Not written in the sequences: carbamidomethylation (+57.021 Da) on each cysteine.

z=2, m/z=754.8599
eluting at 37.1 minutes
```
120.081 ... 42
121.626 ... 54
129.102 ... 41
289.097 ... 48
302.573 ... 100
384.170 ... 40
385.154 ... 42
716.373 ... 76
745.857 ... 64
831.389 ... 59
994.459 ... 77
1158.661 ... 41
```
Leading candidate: QCLLYDSTAPNAR [90%]
PTMs: only the fixed ones
Calculated monoisotopic mass: 1507.7089 Da
Precursor mass error: -2.4 ppm
Matched intensity: 59%
Cleavages seen: 4 of 12
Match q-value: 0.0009
Taxon: Aspergillus brasiliensis
Stretches of unproven order: Q1-C2, S7-R13
Explained peaks: 289.097: b2, 384.170: b3-H2O, 385.154: b3-NH3, 716.373: y7, 745.857: prec-H2O++, 831.389: y8, 994.459: y9

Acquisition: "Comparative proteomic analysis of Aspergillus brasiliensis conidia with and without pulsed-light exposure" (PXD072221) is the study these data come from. The sample was obtained from Aspergillus brasiliensis CBS 101740. Experimental condition: strain: CBS 101740; material: conidia; treatment: pulsed light; dose: 1.24 J/cm2. Proteins were proteolysed with trypsin. These spectra were measured on Q Exactive HF.